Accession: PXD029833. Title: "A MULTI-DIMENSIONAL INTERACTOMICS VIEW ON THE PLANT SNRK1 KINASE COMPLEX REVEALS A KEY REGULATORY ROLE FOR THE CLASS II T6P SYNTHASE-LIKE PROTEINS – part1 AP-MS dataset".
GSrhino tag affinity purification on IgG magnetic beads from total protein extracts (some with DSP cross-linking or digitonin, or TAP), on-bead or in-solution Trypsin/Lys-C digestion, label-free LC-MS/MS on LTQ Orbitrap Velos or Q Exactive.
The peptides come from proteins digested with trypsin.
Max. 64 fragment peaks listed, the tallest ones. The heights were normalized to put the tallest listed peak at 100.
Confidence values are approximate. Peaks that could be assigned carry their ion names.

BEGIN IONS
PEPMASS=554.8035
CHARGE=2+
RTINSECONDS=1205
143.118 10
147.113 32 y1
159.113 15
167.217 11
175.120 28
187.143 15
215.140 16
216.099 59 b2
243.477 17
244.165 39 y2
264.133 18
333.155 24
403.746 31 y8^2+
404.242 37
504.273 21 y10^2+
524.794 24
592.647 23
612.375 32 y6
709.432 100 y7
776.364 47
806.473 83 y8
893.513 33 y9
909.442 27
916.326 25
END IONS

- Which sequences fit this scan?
  TNSPPPSALPK (confidence 99%)

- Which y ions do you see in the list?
  y1, y2, y6, y7, y8, y9 and y10.

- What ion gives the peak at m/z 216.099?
  Peak at m/z 216.099, assigned b2: the first 2 residues (TN), charge 1+.